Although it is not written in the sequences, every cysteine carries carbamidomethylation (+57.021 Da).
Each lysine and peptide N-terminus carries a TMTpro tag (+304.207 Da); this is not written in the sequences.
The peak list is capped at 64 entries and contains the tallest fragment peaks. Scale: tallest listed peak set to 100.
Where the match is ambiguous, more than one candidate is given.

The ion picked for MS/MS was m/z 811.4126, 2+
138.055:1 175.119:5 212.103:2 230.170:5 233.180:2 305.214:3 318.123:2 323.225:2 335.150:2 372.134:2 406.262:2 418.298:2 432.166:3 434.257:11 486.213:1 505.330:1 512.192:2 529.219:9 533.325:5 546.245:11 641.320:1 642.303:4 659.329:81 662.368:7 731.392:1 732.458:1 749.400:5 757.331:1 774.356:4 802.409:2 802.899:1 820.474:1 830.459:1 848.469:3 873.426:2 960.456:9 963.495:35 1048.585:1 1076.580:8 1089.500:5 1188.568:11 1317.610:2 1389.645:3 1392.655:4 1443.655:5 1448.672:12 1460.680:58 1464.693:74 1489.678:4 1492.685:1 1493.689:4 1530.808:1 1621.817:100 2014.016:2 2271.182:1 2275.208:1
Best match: EVESVDLPNCR, 0.99
Modified residues: only the fixed ones | Elemental formula: C61[13C]7H113N17[15N]2O24S | Cleavages seen: 9 of 10 | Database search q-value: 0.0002 | From protein: Serum paraoxonase/arylesterase 2 (Pon2, Q6AXM8) | Taxon: Rattus norvegicus | Neutral mass: 1620.811 Da | Order taken from the database: P8-N9
Fragment annotation: {"175.119": "y1", "335.150": "y2", "546.245": "y4", "659.329": "y5", "774.356": "y6", "873.426": "y7", "960.456": "y8", "1089.500": "y9", "1188.568": "y10", "434.257": "b1", "533.325": "b2", "662.368": "b3", "749.400": "b4", "848.469": "b5", "963.495": "b6", "1076.580": "b7", "318.123": "y2-17", "432.166": "y3-17", "529.219": "y4-17", "642.303": "y5-17", "757.331": "y6-17", "731.392": "b4-18", "830.459": "b5-18", "406.262": "a1", "505.330": "a2", "820.474": "a5", "1048.585": "a7", "802.409": "parent-18^2+", "802.899": "parent-17^2+", "1621.817": "parent", "212.103": "internal PN", "372.134": "internal PNC", "305.214": "intact tag"}

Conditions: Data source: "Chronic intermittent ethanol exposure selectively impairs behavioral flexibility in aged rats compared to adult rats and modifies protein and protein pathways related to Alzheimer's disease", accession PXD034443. Taxonomy: Rattus norvegicus. Conditions of this sample: material: hippocampus; time: young adult (8 weeks old at start); tmt mix: ethanol gavage and water gavage rats; fraction: 9. Protein digestion was performed with trypsin. Tandem mass spectra were obtained on Q Exactive HF.